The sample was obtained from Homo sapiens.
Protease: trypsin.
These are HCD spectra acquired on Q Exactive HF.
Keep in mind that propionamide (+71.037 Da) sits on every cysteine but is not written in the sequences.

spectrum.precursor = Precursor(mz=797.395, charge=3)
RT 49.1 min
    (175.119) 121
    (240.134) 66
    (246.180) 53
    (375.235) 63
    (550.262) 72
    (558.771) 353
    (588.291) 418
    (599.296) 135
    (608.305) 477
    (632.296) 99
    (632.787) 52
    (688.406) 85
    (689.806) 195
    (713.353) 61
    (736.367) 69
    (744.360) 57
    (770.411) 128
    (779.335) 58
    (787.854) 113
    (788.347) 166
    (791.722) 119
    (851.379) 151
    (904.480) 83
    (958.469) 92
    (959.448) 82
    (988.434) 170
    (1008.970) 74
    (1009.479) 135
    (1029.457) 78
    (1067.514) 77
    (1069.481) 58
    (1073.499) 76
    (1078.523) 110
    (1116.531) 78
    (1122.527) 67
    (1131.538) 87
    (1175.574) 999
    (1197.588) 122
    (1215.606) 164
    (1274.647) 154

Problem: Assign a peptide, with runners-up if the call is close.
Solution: KEDSYIDHKVPCTDSQVQVK
Est. probability: 99%

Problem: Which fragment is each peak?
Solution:
240.134 b2-H2O
246.180 y2
550.262 b9-NH3²⁺
558.771 b9²⁺
588.291 y10²⁺
599.296 b10-H2O²⁺
608.305 b10²⁺
688.406 y6
770.411 y13²⁺
791.722 precursor-NH3³⁺
851.379 b7
904.480 y8
959.448 b16²⁺
988.434 b8
1008.970 b17²⁺
1009.479 b17²⁺ isotope
1078.523 y9
1116.531 b9
1122.527 b19²⁺
1131.538 y19²⁺
1175.574 y10
1197.588 b10-H2O
1215.606 b10
1274.647 y11

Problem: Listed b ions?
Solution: b7, b8, b9, b10, b16, b17 and b19.

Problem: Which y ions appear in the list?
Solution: y2, y6, y8, y9, y10, y11, y13 and y19.

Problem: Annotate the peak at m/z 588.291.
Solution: m/z: 588.291 | Ion: y10²⁺ | Description: the last 10 residues (PCTDSQVQVK), charge 2+

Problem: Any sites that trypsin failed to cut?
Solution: 2 altogether: after K1 and K9.